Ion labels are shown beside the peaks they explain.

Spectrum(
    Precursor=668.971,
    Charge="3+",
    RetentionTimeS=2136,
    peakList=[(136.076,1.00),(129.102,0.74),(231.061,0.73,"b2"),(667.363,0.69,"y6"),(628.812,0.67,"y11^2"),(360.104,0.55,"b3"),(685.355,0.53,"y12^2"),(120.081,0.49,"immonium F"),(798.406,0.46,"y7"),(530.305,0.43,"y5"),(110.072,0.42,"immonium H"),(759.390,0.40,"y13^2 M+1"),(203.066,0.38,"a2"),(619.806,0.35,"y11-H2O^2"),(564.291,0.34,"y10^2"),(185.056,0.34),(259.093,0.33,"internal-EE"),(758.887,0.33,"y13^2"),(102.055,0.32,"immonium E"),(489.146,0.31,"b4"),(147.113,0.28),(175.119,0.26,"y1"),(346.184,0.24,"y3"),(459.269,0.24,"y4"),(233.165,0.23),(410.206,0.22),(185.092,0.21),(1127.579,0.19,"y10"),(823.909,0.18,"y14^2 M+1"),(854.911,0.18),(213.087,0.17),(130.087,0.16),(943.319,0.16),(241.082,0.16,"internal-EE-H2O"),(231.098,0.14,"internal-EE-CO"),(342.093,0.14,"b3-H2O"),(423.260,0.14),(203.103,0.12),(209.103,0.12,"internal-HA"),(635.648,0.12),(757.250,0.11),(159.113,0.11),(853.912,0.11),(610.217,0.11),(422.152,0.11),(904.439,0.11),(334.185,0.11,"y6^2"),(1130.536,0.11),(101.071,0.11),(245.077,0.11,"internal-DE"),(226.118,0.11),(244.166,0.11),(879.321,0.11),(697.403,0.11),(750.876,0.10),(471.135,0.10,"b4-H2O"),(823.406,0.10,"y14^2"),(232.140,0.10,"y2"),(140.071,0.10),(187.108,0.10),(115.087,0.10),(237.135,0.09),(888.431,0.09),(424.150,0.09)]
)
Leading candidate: DDEEFIESNKMHAINGR
Probability correct: 99%
PTMs: none
Molecular formula: C83H129N25O31S
Calculated monoisotopic mass: 2003.9007 Da
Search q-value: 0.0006

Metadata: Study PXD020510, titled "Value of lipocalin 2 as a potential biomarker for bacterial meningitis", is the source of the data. Origin (species): Homo sapiens. Conditions of this sample: material: cerebrospinal fluid. The sample was digested using trypsin. Data acquired on Q Exactive HF.